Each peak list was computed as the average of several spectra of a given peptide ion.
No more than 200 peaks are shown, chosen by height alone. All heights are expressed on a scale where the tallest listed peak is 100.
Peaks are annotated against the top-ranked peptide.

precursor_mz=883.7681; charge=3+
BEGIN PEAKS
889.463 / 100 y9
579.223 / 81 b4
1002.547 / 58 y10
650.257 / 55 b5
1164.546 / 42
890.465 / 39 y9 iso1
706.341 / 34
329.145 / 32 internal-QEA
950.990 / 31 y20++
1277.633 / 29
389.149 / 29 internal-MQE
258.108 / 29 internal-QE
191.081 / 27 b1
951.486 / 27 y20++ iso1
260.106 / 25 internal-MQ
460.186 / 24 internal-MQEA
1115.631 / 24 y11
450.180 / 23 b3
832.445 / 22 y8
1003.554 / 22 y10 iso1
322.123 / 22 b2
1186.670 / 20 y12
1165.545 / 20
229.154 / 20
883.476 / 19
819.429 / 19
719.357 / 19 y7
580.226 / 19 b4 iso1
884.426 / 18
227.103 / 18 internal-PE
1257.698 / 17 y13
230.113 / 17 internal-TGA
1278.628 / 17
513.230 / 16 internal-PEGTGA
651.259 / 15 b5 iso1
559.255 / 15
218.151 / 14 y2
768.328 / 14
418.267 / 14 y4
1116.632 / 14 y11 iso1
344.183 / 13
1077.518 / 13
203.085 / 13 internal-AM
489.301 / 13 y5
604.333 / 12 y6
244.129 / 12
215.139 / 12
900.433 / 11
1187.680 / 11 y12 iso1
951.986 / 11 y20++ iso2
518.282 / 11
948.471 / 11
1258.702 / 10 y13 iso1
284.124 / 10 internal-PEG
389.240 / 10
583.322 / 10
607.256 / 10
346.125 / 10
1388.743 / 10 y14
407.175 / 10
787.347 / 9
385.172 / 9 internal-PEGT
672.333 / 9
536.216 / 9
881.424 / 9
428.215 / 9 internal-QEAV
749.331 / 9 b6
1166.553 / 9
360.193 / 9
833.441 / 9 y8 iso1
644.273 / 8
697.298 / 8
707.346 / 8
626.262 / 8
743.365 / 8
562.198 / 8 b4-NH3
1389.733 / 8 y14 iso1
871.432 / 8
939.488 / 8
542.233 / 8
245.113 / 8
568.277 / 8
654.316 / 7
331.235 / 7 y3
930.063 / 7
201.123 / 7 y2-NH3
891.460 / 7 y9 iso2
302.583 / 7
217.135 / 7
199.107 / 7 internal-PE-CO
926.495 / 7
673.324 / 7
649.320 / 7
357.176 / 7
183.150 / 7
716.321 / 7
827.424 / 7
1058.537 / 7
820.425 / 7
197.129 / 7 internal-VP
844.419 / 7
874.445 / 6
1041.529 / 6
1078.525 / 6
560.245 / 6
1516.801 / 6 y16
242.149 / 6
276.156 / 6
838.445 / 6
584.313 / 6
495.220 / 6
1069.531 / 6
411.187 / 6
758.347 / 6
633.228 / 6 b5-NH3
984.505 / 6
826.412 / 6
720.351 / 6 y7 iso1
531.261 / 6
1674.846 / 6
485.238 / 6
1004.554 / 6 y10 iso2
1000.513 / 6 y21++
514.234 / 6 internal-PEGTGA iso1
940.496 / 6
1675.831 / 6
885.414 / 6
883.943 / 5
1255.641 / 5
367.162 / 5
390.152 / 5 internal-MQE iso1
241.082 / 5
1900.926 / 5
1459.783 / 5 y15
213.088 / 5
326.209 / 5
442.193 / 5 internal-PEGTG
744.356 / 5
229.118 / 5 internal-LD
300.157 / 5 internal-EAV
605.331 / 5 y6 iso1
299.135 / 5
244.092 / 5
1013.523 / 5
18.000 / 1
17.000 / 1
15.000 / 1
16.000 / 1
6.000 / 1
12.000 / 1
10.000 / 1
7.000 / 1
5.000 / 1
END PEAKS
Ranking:
  [Carbamyl]-FMQEAVPEGTGAMAAIIGLDDASIAK, 99%
Chemical formula: C114H185N29O39S2
Calculated mass: 2648.2826 Da
Source protein: Malonyl CoA-acyl carrier protein transacylase (fabD, P0AAI9)
Residues: 120-145
Order taken from the database: P7-T10, A25-K26

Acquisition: The specimen is from Escherichia coli. Dissociation method: HCD.